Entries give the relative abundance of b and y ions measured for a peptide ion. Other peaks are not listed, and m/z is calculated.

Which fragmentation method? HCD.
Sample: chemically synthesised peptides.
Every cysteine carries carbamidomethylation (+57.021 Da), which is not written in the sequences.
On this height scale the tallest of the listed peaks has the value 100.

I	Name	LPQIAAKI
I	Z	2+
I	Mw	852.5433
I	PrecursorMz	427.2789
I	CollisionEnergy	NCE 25
Product m/z	I(rel)	label
132.102	6	y1+
211.144	6	b2+
260.197	4	y2+
322.211	2	y6++
331.234	3	y3+
339.203	7	b3+
361.732	3	b7++
370.737	100	y7++
402.271	7	y4+
452.287	2	b4+
515.355	9	y5+
523.324	3	b5+
594.361	5	b6+
643.414	12	y6+
722.456	3	b7+
740.466	19	y7+
//

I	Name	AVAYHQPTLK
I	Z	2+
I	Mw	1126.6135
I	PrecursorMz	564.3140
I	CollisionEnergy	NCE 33
Product m/z	I(rel)	label
147.113	35	y1+
171.113	74	b2+
242.150	44	b3+
260.197	17	y2+
361.245	6	y3+
362.211	52	y6++
405.213	3	b4+
443.743	33	y7++
458.297	100	y4+
479.261	65	y8++
528.795	22	y9++
542.272	16	b5+
586.356	27	y5+
670.331	32	b6+
723.415	70	y6+
767.383	3	b7+
868.431	10	b8+
886.478	39	y7+
957.515	79	y8+
981.515	7	b9+
1056.584	2	y9+
//

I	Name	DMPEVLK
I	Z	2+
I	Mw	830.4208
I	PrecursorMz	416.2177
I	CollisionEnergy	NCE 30
Product m/z	I(rel)	label
147.113	9	y1+
247.075	7	b2+
260.197	11	y2+
293.184	35	y5++
359.265	15	y3+
488.308	10	y4+
585.361	100	y5+
//

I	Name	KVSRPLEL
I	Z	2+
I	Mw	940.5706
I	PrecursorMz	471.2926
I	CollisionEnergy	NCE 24
Product m/z	I(rel)	label
132.102	12	y1+
228.171	11	b2+
261.145	3	y2+
341.224	3	b6++
405.745	41	b7++
627.382	2	y5+
681.441	7	b6+
714.414	100	y6+
810.483	11	b7+
813.483	86	y7+
//

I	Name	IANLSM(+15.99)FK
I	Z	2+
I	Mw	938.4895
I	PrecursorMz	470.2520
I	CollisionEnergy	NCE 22
Product m/z	I(rel)	label
147.113	2	y1+
185.128	53	b2+
294.181	3	y2+
299.171	19	b3+
378.191	7	y6++
412.255	5	b4+
413.710	4	y7++
441.217	3	y3+
528.249	35	y4+
641.333	19	y5+
755.376	100	y6+
826.413	52	y7+
//

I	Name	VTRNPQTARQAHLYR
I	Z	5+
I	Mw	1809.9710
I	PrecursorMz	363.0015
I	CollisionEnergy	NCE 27
Product m/z	I(rel)	label
175.119	26	y1+
201.123	4	b2+
226.137	7	y3++
294.666	15	y4++
338.182	59	y2+
357.224	15	b3+
372.540	44	y9+++
399.217	11	b7++
415.227	15	y10+++
447.578	56	y11+++
451.266	100	y3+
454.245	4	b12+++
471.267	37	b4+
472.265	11	y7++
507.783	22	y8++
558.307	85	y9++
588.325	11	y4+
622.336	19	y10++
//

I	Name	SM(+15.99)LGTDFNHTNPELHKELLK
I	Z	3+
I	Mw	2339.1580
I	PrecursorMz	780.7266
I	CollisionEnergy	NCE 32
Product m/z	I(rel)	label
147.113	20	y1+
235.075	100	b2+
348.159	13	b3+
373.281	8	y3+
502.324	9	y4+
553.832	6	y9++
610.854	6	y10++
630.419	9	y5+
729.907	10	y12++
767.477	10	y6+
860.462	13	y14++
880.561	16	y7+
917.976	12	y15++
968.500	17	y16++
997.010	77	y17++
1053.553	75	y18++
1106.657	33	y9+
1220.700	16	y10+
1321.747	5	y11+
//

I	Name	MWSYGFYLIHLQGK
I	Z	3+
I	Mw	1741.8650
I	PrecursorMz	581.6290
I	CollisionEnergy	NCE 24
Product m/z	I(rel)	label
204.134	3	y2+
291.672	1	y5++
318.127	25	b2+
332.193	2	y3+
405.159	4	b3+
445.277	3	y4+
486.287	2	y8++
559.821	3	y9++
582.336	15	y5+
588.332	18	y10++
669.864	16	y11++
695.420	8	y6+
713.380	100	y12++
806.420	30	y13++
808.504	6	y7+
971.567	7	y8+
1118.636	1	y9+
1175.657	4	y10+
//

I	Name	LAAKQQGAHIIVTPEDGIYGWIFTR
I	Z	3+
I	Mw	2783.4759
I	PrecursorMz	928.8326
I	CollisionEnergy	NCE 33
Product m/z	I(rel)	label
175.119	12	y1+
185.128	18	b2+
256.166	7	b3+
276.167	4	y2+
423.235	8	y3+
453.251	100	b9++
509.793	42	b10++
512.319	6	b5+
536.319	6	y4+
566.335	18	b11++
615.870	7	b12++
666.393	3	b13++
697.399	3	b7+
722.398	8	y5+
727.359	6	y12++
768.436	19	b8+
779.420	26	y6+
865.465	3	b17++
905.495	19	b9+
942.483	42	y7+
1018.579	15	b10+
1055.567	6	y8+
1112.589	44	y9+
1131.663	6	b11+
1227.616	21	y10+
1230.732	8	b12+
1331.779	6	b13+
1356.658	8	y11+
1453.711	58	y12+
1554.759	17	y13+
1653.827	10	y14+
1766.911	6	y15+
//